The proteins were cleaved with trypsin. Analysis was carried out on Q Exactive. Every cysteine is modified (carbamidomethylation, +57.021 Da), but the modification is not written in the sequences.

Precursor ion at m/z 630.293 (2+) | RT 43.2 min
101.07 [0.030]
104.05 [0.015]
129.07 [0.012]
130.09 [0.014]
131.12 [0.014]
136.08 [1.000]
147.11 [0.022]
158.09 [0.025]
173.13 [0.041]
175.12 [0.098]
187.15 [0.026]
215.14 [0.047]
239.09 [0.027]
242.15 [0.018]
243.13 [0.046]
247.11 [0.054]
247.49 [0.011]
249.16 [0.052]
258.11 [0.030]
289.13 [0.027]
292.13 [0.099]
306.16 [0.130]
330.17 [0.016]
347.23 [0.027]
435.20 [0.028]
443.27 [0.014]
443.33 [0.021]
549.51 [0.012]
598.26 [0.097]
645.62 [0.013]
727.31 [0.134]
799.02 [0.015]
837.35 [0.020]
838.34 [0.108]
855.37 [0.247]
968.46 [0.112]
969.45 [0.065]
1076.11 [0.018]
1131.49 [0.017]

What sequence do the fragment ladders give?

The precursor has m/z 630.293 and charge 2+, which gives a neutral mass of 1258.571 Da.

y ladder (C-terminus first), start = water + proton (19.018):
y1 175.12: +156.10 = R
y2 306.16: +131.04 = M
y3 435.20: +129.04 = E
y4 598.26: +163.06 = Y
y5 727.31: +129.05 = E
y6 855.37: +128.06 = Q
y7 968.46: +113.09 = L/I
Subtract the last y ion from the whole peptide (MH+): 291.12 = a mass that would fit Q + Y

b ladder, starting at 1.007 for a proton, read from the N-terminus:
b? 129.07: +128.06 = a mass that would fit Q, or A + G
b? 292.13: +163.06 = Y

Sequence with mass gaps: [gap 128.06]YLQEYEMR. L is written for L/I.

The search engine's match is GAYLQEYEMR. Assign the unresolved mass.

GA weighs 128.059, for the gap of 128.06.
Its calculated mass is 1258.565 Da, and the precursor gives 1258.571.

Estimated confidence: firm, 99%
Ion assignments: y1 +R at 175.12 | y2 +M at 306.16 | y3 +E at 435.20 | y4 +Y at 598.26 | y5 +E at 727.31 | y6 +Q at 855.37 | y7 +L at 968.46 | b2 +GA at 129.07 | b3 +Y at 292.13 | y1-NH3 at 158.09 | y2-NH3 at 289.13 | y6-NH3 at 838.34 | a2 at 101.07 | internal LQ at 242.15 | internal QE at 258.11 | M immonium at 104.05 | Y immonium at 136.08